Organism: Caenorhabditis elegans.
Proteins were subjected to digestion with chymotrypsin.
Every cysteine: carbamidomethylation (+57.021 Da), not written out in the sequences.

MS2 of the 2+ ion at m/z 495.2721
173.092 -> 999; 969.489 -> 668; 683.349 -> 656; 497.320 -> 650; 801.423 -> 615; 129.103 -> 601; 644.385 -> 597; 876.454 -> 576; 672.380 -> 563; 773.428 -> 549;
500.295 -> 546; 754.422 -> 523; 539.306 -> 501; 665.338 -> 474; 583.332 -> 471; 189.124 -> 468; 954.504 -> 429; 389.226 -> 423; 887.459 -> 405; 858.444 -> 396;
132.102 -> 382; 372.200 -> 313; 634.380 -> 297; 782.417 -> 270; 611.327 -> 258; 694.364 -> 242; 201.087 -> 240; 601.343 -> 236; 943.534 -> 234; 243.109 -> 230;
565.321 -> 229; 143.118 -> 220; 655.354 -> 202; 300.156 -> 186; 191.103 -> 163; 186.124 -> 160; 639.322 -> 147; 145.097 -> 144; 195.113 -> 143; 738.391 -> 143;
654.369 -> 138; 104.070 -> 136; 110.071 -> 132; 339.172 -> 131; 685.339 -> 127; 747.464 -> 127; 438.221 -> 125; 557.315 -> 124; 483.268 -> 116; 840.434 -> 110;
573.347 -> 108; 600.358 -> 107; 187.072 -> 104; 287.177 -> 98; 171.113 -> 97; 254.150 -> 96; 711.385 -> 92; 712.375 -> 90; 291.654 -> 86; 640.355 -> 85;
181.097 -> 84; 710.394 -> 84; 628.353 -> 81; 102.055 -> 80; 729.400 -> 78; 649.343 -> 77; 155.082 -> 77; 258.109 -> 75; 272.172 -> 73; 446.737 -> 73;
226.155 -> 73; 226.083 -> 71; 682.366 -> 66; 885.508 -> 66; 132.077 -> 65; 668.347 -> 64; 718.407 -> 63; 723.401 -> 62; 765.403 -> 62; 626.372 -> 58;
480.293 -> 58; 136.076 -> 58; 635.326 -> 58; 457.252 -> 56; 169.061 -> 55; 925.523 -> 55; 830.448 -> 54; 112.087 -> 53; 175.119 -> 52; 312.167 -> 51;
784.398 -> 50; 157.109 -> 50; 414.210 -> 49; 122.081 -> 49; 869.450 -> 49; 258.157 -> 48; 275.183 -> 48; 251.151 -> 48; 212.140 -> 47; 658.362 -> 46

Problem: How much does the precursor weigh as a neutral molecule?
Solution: Applying (m/z − 1.00728) × 2 yields 988.530 Da.

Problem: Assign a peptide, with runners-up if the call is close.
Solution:
1. RTNKTAEGL | firm

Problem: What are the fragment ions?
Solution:
y(1)	132.10
y(2)	189.12
b(2)	258.16
b(3)	372.20
b(4)	500.30
b(5)	601.34
b(6)	672.38
b(7)	801.42
b(8)	858.44
y(2)-H2O	171.11
y(3)-H2O	300.16
b(4)-NH3	483.27
b(5)-H2O	583.33
b(6)-H2O	654.37
b(6)-NH3	655.35
b(7)-NH3	784.40
b(8)-H2O	840.43
a(5)	573.35
a(6)	644.39
a(7)	773.43
a(8)	830.45
int. AEG	258.11
E immonium	102.06
R-NH3 immonium	112.09

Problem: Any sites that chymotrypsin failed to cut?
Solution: Zero.

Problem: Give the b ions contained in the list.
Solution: b2, b3, b4, b5, b6, b7 and b8.

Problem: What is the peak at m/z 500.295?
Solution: The ion b(4) gives the peak at m/z 500.295; it corresponds to the first 4 residues (RTNK), charge 1+.